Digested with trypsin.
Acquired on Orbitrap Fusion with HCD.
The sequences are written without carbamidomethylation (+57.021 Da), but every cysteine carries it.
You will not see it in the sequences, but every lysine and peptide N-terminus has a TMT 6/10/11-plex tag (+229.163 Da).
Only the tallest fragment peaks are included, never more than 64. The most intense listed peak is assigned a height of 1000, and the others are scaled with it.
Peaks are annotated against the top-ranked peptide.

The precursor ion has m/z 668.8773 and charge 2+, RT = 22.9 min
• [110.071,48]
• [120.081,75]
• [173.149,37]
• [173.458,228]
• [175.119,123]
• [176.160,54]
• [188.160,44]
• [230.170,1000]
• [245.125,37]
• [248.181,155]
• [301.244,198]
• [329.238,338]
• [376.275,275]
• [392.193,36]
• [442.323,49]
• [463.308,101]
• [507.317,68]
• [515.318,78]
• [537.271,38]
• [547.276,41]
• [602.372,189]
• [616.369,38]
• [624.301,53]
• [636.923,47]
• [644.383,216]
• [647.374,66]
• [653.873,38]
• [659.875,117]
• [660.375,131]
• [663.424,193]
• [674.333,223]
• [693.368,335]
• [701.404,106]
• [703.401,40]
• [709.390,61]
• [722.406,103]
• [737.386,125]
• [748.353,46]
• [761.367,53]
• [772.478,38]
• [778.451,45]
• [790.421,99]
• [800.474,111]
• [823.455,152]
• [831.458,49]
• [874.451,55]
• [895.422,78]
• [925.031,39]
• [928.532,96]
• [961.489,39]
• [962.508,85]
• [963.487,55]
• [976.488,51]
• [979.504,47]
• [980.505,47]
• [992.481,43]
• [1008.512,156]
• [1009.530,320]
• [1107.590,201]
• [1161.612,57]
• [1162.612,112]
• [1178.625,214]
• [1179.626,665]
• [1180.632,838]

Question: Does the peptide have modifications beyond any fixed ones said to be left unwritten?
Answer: Yes, deamidation on N4.

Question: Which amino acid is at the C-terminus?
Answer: R = arginine.

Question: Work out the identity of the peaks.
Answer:
120.081  immonium F
175.119  y1
230.170  tag ion
245.125  y2-NH3
301.244  a1
329.238  b1
392.193  y3-NH3
442.323  b2
644.383  b4
659.875  precursor-H2O(2+)
660.375  precursor-H2O(2+) 13C
693.368  y6
701.404  b5
772.478  a6
800.474  b6
895.422  y8
928.532  b7
1008.512  y9

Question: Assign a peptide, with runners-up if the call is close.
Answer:
  VLSN(+0.98)GVQFSR (99%)

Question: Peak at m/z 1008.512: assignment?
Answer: m/z 1008.512 represents y9, namely the last 9 residues (LSNGVQFSR), charge 1+.

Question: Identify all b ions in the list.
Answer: b1, b2, b4, b5, b6 and b7.